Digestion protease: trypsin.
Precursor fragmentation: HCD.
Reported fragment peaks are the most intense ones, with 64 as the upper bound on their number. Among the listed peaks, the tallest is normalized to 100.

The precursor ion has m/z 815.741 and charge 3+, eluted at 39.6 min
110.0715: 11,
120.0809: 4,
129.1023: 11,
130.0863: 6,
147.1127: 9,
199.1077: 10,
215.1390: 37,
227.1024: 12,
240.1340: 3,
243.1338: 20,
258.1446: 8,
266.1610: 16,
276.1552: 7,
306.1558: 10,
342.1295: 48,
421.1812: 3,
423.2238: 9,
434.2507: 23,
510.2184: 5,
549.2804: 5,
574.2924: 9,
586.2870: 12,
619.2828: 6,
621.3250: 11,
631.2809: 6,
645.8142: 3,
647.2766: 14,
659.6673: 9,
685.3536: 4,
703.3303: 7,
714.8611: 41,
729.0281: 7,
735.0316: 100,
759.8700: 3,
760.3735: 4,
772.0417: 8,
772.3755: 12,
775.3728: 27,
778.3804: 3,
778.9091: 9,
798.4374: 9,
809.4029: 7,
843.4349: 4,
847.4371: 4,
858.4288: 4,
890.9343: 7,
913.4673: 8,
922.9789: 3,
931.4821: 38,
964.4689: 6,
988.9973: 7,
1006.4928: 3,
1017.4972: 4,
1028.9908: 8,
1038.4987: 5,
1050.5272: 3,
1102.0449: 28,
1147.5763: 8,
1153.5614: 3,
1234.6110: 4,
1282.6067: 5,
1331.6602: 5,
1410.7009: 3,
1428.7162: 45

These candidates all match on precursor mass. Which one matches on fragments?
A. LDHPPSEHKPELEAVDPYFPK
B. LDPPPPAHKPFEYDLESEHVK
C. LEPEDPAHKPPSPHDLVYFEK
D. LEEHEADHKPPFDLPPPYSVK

C, peptide LEPEDPAHKPPSPHDLVYFEK. Matched b and y ions: 1 for A, 2 for B, 21 for C and 3 for D.

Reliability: very strong, 99%
Annotated peaks: imm H (110.0715) | imm F (120.0809) | y1-18 (129.1023) | y1-17 (130.0863) | y1 (147.1127) | int(EP-28) (199.1077) | a2 (215.1390) | int(EP) (227.1024) | b2 (243.1338) | y2-18 (258.1446) | int(HK) (266.1610) | y2 (276.1552) | int(PAH) (306.1558) | int(PED) (342.1295) | int(DPAH) (421.1812) | y3 (423.2238) | int(PAHK) (434.2507) | int(PEDPA) (510.2184) | y9^2 (574.2924) | y4 (586.2870) | int(PPSPHD) (631.2809) | int(PEDPAH) (647.2766) | y5 (685.3536) | y12^2 (714.8611) | y19^3 (735.0316) | y13^2 (778.9091) | y6 (798.4374) | y14^2 (847.4371) | y7 (913.4673) | y16^2 (931.4821) | y17^2 (988.9973) | b9 (1017.4972) | y8 (1050.5272) | y19^2 (1102.0449) | y9 (1147.5763) | y10 (1234.6110) | y11 (1331.6602) | y12-18 (1410.7009) | y12 (1428.7162)